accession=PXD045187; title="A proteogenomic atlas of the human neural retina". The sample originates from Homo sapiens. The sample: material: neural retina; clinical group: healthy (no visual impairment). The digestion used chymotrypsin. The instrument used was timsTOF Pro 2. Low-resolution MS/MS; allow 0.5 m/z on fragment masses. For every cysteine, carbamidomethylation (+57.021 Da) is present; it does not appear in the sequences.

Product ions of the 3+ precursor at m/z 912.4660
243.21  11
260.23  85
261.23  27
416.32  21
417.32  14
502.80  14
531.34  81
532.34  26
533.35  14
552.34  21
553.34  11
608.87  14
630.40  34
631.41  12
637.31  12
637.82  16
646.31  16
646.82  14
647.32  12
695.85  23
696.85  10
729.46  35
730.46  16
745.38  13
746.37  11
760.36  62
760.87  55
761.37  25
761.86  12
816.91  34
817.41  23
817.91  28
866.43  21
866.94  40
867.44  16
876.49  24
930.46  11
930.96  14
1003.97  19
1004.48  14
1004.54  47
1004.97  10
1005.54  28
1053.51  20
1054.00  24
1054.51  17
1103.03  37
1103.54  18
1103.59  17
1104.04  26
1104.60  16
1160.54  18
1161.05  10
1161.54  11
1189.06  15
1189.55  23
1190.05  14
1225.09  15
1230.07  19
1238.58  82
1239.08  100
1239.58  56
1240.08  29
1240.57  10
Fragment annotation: 1239.08 = b23^2+, 260.23 = y2, 531.34 = y5, 760.36 = b14^2+, 1004.54 = y9, 1103.03 = b20^2+, 729.46 = y7, 630.40 = y6, 816.91 = b15^2+, 532.34 = y5 13C, 876.49 = y8, 1054.00 = b19^2+, 695.85 = b13^2+, 1189.55 = b22^2+, 416.32 = y4, 552.34 = y10^2+, 866.43 = b16^2+, 1003.97 = b18^2+, 1160.54 = b21^2+ or y21^2+, 1103.59 = y10, 730.46 = y7 13C, 646.31 = b12^2+, 502.80 = y9^2+, 608.87 = y11^2+, 637.31 = b12-H2O^2+, 631.41 = y6 13C, 930.46 = b17^2+, 243.21 = y2-NH3
Likeliest peptide: DVSNADRLGFSEVELVQM(ox)VVDGVKL (confidence 0.99)
Modified residues: oxidation on M18
Theoretical neutral mass: 2734.3847 Da
Intensity explained: 53%
Bonds covered: 12 of 24
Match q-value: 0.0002
Protein match: Creatine kinase B-type (CKB, P12277)
Location: 335-359
Taxon: Homo sapiens
Measured neutral mass: 2734.376 Da
Order taken from the database: D1-E12, K24-L25